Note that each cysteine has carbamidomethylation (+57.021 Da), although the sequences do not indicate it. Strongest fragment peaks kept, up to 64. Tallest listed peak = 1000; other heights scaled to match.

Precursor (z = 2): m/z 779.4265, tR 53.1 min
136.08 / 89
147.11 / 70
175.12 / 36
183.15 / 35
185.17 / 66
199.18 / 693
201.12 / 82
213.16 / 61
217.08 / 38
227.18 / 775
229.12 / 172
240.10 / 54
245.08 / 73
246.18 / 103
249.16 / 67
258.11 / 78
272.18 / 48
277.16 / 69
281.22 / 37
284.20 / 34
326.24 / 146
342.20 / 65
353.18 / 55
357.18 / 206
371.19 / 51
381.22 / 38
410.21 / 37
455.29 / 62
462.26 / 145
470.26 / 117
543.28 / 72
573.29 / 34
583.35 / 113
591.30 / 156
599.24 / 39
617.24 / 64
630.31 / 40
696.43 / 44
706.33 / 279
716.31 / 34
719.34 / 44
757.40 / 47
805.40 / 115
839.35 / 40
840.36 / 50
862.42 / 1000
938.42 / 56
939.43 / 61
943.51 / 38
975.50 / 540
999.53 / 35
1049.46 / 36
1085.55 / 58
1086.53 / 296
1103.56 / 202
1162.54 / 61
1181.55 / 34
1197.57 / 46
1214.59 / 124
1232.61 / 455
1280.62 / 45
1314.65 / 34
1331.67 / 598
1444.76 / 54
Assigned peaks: y1 147.11; y2 246.18; y4 462.26; y5 591.30; y6 706.33; y7 805.40; y8 862.42; y9 975.50; y10 1103.56; y11 1232.61; y12 1331.67; y13 1444.76; b2 227.18; b3 326.24; b4 455.29; b5 583.35; b6 696.43; y5-H2O 573.29; y10-H2O 1085.55; y10-NH3 1086.53; y10-H2O++ 543.28; y11-H2O 1214.59; y12-NH3 1314.65; a2 199.18; internal IV-CO 185.17; internal VE-CO 201.12; internal IV 213.16; internal ES 217.08; internal VE 229.12; internal EQ-H2O 240.10; internal DE 245.08; internal EQ 258.11; internal IVE 342.20; internal EQL-H2O 353.18; internal VEQ 357.18; internal EQL 371.19; internal IVEQ 470.26
Peptide: IIVEQLGVDESEVK (confidence 99%)
Chemical formula: C68H116N16O25
Theoretical neutral mass: 1556.8298 Da
Error: +5.6 ppm
Matched intensity: 85%
Cleavages seen: 12 of 13
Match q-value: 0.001
Residues whose order the peaks leave open: S11-E12

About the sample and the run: Sample conditions: organism: Diploria labyrinthiformis; material: coral nubbin (tissue with skeleton). Proteins were proteolysed with trypsin. The peptides were measured on Orbitrap Fusion Lumos.